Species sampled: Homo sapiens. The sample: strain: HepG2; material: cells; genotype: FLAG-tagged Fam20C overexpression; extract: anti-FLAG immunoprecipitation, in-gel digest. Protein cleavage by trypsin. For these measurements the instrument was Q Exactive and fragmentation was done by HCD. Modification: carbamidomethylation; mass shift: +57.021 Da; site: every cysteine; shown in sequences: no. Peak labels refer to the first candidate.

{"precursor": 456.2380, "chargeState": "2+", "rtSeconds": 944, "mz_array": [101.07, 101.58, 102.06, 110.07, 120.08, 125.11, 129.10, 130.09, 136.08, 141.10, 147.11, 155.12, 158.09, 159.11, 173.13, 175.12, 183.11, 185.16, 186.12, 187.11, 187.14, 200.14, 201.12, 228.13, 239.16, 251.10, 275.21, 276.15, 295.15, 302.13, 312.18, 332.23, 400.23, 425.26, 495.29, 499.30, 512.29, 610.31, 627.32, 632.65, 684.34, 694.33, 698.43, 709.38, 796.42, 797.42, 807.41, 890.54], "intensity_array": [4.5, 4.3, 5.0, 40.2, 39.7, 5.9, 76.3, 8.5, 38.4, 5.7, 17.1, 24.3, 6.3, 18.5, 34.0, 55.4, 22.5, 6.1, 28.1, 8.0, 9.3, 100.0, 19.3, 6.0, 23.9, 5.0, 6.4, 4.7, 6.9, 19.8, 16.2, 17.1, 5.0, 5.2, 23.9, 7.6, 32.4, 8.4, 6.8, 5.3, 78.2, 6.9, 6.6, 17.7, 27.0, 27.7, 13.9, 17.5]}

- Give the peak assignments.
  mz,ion
110.07,H immonium
158.09,y1-NH3
175.12,y1
200.14,a2
228.13,b2
295.15,y2-NH3
312.18,y2
425.26,y3
512.29,y4
627.32,y5
684.34,y6
797.42,y7

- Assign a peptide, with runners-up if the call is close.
  NLGDSLHR (99%)

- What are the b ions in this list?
  b2.

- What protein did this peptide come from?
  Tuftelin (TUFT1, Q9NNX1), residues 127 to 134.

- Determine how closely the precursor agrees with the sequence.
  The expected m/z is 456.2383, making the error -0.7 ppm.